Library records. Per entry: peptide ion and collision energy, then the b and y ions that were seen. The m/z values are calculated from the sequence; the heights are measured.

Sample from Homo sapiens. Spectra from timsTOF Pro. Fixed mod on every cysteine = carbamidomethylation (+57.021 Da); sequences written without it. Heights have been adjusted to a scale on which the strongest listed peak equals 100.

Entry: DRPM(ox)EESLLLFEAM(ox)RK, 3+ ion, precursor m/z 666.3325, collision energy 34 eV
272.14	59	b2
399.20	52	y6^2
431.17	57	b7^2
450.25	46	y3
455.74	40	y7^2
512.29	59	y8^2
521.29	35	y4
544.26	50	b9^2
568.83	39	y9^2
600.80	40	b10^2
645.27	58	b5
650.33	91	y5
676.87	60	y11^2
774.31	49	b6
797.40	30	y6
861.34	100	b7
863.43	67	y14^2
910.48	15	y7
974.42	51	b8
1087.51	51	b9
1200.59	43	b10

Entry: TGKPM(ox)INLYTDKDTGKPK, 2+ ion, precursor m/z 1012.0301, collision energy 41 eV
530.33	100	y5
531.26	33	b5
644.34	47	b6
645.36	44	y6
758.39	11	b7
773.45	43	y7

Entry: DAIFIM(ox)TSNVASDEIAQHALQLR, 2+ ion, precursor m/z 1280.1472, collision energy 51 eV
300.16	100	b3
416.26	97	y3
447.22	79	b4
529.35	41	y4
560.31	62	b5
600.38	90	y5
707.34	73	b6
737.44	58	y6
808.39	51	b7
865.50	35	y7
936.54	17	y8
1009.47	18	b9
1049.62	85	y9
1108.53	75	b10
1178.66	39	y10